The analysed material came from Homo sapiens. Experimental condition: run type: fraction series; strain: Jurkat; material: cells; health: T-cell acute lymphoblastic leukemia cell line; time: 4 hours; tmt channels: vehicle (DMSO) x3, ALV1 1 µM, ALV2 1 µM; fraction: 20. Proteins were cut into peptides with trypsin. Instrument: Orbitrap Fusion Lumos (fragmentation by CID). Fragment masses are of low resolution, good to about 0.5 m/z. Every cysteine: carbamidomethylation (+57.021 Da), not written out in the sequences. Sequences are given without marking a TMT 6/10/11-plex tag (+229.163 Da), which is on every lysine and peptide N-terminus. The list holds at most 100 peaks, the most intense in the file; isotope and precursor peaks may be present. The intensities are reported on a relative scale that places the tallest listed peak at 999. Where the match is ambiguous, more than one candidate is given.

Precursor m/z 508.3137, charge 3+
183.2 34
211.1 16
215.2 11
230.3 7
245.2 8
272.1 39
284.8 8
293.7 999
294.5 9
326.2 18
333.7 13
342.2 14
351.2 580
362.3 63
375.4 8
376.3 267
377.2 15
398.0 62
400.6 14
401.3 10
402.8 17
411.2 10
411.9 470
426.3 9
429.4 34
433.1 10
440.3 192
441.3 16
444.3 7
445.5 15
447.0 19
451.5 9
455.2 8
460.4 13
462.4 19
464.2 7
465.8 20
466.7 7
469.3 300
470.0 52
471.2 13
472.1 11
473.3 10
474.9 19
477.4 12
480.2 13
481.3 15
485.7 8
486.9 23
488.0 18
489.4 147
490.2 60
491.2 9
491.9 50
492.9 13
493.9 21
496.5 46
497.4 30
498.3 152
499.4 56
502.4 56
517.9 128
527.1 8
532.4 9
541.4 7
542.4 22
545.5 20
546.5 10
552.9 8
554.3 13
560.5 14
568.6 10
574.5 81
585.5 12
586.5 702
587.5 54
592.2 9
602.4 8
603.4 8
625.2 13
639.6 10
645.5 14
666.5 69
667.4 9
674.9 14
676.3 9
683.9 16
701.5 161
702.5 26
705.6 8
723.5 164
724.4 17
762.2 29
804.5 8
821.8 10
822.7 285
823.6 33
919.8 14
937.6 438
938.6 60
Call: PLPEGVDPLK (prob. 99%)
Modified residues: only the fixed ones | Calculated monoisotopic mass: 1521.9172 Da | Error: +1.3 ppm | Explained intensity: 81% | Backbone bonds with an ion: 8 of 9 | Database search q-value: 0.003 | Protein: Supervillin (SVIL, O95425) | Protein's organism: Homo sapiens
What each peak is:
293.7 y3²⁺
586.5 y3
351.2 y4²⁺
411.9 b6²⁺
937.6 b7
469.3 b7²⁺
822.7 b6
376.3 y1
440.3 b2
723.5 b5
701.5 y4
489.4 y2
517.9 b8²⁺
574.5 b9²⁺
666.5 b4
362.3 b5²⁺
490.2 y2+i
938.6 b7+i
502.4 precursor-H2O³⁺
587.5 y3+i
429.4 y6²⁺
823.6 b6+i
702.5 y4+i
542.4 y8²⁺
493.9 y7²⁺
724.4 b5+i
441.3 b2+i
377.2 y1+i
667.4 b4+i